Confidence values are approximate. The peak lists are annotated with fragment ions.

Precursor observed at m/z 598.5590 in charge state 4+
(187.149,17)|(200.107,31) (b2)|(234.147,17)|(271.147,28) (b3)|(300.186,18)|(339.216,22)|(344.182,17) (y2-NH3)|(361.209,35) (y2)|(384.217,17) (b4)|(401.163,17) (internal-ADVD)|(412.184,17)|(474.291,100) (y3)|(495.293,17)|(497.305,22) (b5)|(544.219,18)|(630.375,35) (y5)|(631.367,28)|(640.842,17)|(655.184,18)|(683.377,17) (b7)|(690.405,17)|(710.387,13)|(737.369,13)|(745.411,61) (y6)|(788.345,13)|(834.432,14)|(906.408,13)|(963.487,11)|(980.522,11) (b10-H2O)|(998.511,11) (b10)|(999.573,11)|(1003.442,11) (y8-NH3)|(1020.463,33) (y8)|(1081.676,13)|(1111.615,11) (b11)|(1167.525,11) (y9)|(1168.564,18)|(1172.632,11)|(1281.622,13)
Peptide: AQALLADVDTLLFDC(cam)DGVLWR [firm]
Modified residues: carbamidomethylation on C15
Elemental formula: C107H167N27O33S
Bond coverage: 13 of 20
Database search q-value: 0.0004
Protein match: Glycerol-3-phosphate phosphatase (PGP, A6NDG6)
Position in protein: 21-41
Neutral mass: 2390.207 Da

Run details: The sample comes from Homo sapiens. The peptides result from digestion with trypsin. Mass spectrometer: TripleTOF 5600.